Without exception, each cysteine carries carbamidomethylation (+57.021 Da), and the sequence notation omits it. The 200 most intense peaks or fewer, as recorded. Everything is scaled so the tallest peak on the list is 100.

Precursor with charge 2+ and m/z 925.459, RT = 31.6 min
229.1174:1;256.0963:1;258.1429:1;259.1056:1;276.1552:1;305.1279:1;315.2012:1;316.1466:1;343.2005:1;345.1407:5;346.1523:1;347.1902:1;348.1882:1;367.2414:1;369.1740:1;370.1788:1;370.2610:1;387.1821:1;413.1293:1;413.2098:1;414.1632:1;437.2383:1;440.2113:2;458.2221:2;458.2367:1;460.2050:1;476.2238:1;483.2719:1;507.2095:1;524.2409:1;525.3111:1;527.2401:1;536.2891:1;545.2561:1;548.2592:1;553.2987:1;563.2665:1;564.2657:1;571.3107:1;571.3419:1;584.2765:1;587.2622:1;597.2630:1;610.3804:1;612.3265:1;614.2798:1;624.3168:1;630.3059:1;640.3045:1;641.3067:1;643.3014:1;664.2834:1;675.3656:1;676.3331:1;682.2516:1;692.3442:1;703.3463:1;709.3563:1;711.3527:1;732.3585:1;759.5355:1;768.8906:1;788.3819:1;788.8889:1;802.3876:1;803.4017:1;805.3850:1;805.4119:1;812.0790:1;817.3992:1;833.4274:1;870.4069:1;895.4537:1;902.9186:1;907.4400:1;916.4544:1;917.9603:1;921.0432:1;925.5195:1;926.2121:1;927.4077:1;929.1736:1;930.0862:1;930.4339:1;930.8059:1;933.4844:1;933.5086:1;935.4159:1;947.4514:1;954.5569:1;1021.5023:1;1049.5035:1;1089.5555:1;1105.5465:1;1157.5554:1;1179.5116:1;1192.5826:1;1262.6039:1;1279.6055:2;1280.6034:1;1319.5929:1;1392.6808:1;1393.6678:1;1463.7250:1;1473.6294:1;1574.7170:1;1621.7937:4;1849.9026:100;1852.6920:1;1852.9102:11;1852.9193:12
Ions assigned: 1849.9026 p, 1621.7937 y16, 458.2221 b5, 1279.6055 y12, 440.2113 b5-H2O, 805.3850 y7, 1280.6034 y12 iso1, 571.3107 b6, 732.3585 y14^2, 1192.5826 y11, 1105.5465 y10, 933.4844 y8, 802.3876 b9, 347.1902 y3, 258.1429 y2-H2O, 229.1174 b2, 276.1552 y2, 1463.7250 y14, 640.3045 y12^2, 316.1466 b3, 369.1740 b4-H2O, 916.4544 p-H2O^2, 553.2987 b6-H2O, 788.3819 y7-NH3, 545.2561 y5-H2O, 563.2665 y5, 1157.5554 b12-NH3, 1392.6808 y13, 387.1821 b4
Peptide: IDSAALSSGDKELSEAEK (prob. 0.90)
Mods: none | Elemental formula: C76H128N20O33 | Calculated monoisotopic mass: 1848.8953 Da | Share of listed intensity explained: 69% | Bond coverage: 13 of 17 | Organism: Caulobacter vibrioides

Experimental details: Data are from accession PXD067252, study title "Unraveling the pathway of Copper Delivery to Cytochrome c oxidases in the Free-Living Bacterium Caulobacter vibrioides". The specimen is from Caulobacter vibrioides NA1000. Conditions of this sample: strain: NA1000; material: whole cells. Proteins were subjected to digestion with trypsin. Run on timsTOF Pro.